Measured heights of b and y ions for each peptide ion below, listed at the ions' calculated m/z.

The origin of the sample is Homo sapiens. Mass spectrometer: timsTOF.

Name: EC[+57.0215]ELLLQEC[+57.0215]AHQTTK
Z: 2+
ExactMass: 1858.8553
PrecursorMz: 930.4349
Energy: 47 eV
mz_values: [419.123,477.267,614.326,645.291,685.363,845.393,886.434,974.436,1102.495,1215.579]
intensity_values: [5425,10000,4226,3733,3733,4436,1831,6055,3521,4297]
annotation: ["b3","y4","y5","b5","y6","y7","b7","y8","y9","y10"]

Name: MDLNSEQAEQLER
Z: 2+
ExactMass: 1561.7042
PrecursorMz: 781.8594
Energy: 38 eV
mz_values: [247.075,304.162,360.159,417.246,474.202,545.304,561.234,674.347,690.276,745.384,818.335,873.442,889.372,1002.485,1018.415,1089.517,1146.473,1203.560,1316.644,1388.600,1431.671]
intensity_values: [5220,3772,3376,3552,6753,3904,1666,4692,2808,10000,3201,6143,2062,3860,5132,3289,1492,2808,2720,1053,2324]
annotation: ["b2","y2","b3","y3","b4","y4","b5","y5","b6","y6","b7","y7","b8","y8","b9","y9","b10","y10","y11","b12","y12"]

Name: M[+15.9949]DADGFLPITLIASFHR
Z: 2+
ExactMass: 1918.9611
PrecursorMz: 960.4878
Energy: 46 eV
mz_values: [449.134,506.155,546.278,617.315,653.224,766.308,843.484,944.531,1154.668,1267.752]
intensity_values: [4114,7661,3872,7339,1774,4517,3145,4194,10000,3953]
annotation: ["b4","b5","y4","y5","b6","b7","y7","y8","y10","y11"]

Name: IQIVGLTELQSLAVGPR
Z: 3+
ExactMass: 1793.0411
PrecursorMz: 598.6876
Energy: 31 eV
mz_values: [242.150,355.234,499.299,511.324,612.383,624.408,699.415,827.473,854.498]
intensity_values: [8037,4607,10000,7842,3921,4412,3628,5884,6567]
annotation: ["b2","b3","y5","b5","y6","b6","y7","y8","b8"]

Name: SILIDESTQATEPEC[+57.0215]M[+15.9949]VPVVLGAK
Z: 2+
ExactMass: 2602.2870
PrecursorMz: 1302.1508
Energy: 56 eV
mz_values: [275.171,671.361,683.445,782.513,987.499,1315.675]
intensity_values: [10000,9019,9507,8198,3770,5903]
annotation: ["y3","b6","y7","y8","b9","y12"]

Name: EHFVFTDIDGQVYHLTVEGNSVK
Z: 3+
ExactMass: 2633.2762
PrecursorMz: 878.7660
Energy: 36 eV
mz_values: [267.109,414.177,495.240,513.246,645.293,660.314,732.389,761.362,765.899,876.389,879.955,987.992,989.473,1061.526,1094.521,1184.595]
intensity_values: [5239,10000,5796,4683,6509,5557,2620,5078,7144,3333,5713,4524,4841,6587,8970,4761]
annotation: ["b2","b3","b8^2","b4","b11^2","b5","y7","b6","y14^2","b7","y16^2","y18^2","b8","y19^2","b19^2","y21^2"]

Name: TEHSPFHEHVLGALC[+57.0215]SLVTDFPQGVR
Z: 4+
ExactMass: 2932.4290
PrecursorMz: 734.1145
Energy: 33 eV
mz_values: [551.739,556.320,657.815,686.326,703.389,721.844,778.386,818.416,901.918,919.463,958.460,1007.994,1018.532,1116.031,1314.623]
intensity_values: [6001,5464,846,6230,4385,3230,6694,2539,9385,10000,5615,6079,3230,2847,3230]
annotation: ["b9^2","y5","b11^2","b12^2","y6","b13^2","b14^2","y7","b16^2","y8","b17^2","b18^2","y9","b20^2","b11"]

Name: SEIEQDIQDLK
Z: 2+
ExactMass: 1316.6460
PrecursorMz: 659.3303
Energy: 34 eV
mz_values: [375.224,503.282,587.267,616.366,702.294,731.393,815.378,859.452,988.495,1101.579]
intensity_values: [3909,4285,4963,10000,4888,7520,4812,5562,3308,5562]
annotation: ["y3","y4","b5","y5","b6","y6","b7","y7","y8","y9"]

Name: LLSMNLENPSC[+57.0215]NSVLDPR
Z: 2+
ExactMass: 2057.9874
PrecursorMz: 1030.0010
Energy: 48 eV
mz_values: [272.172,500.283,599.351,672.375,686.383,800.426,801.417,915.460,960.457,1047.489,1099.545,1144.542,1387.627,1614.754]
intensity_values: [10000,891,2327,4407,4753,2673,1980,3516,6733,2920,3318,4109,1139,2327]
annotation: ["y2","y4","y5","b6","y6","y7","b7","b8","y8","y9","b10","y10","y12","y14"]

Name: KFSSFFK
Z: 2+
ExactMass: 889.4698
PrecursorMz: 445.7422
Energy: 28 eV
mz_values: [276.171,294.181,363.203,441.250,528.282,597.303,615.314,744.372,762.382]
intensity_values: [5786,6289,2830,4592,10000,1824,6982,3899,4653]
annotation: ["b2","y2","b3","y3","y4","b5","y5","b6","y6"]

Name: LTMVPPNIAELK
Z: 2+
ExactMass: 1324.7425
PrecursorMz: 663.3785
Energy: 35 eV
mz_values: [215.139,260.197,346.180,389.239,445.248,573.361,639.353,687.404,784.456,881.509,980.578,1111.618,1212.666]
intensity_values: [1783,4434,4434,3730,3135,3188,3677,4434,1676,10000,3513,3730,2595]
annotation: ["b2","y2","b3","y3","b4","y5","b6","y6","y7","y8","y9","y10","y11"]

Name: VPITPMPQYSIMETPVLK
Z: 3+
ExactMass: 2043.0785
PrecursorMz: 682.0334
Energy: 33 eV
mz_values: [508.313,557.366,703.373,867.944,924.486,1027.528,1487.727]
intensity_values: [7036,7158,1111,7158,10000,4197,1111]
annotation: ["b5","y5","y12^2","y15^2","y16^2","b9","b13"]

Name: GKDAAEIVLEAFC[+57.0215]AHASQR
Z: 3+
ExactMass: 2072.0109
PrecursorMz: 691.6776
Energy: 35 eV
mz_values: [299.656,301.151,335.175,372.188,390.210,415.190,461.247,524.243,572.267,588.764,598.306,645.306,669.343,685.352,694.841,702.845,751.383,784.420,815.904,829.373,886.941,897.504,944.455,976.442,1047.479,1097.584,1176.521,1289.606,1388.674]
intensity_values: [5728,4033,7339,9517,7983,9434,5244,2339,5645,9839,4114,5244,4597,10000,6855,6211,3225,4919,3225,5322,4919,7744,7095,2822,3306,5889,7095,3953,8628]
annotation: ["y5^2","b3","y6^2","b4","y3","y7^2","y4","y9^2","b6","y10^2","y5","y11^2","y6","b7","y12^2","b13^2","y13^2","b8","y14^2","y7","y16^2","b9","y17^2","y8","y9","b11","y10","y11","y12"]

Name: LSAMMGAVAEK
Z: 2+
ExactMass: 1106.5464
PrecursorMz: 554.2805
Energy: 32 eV
mz_values: [347.193,403.201,446.261,517.298,534.241,574.320,705.360,761.368,832.406,836.400,907.438,994.470]
intensity_values: [4348,10000,8086,9307,3740,6089,5303,3652,1913,6260,5737,4175]
annotation: ["y3","b4","y4","y5","b5","y6","y7","b8","b9","y8","y9","y10"]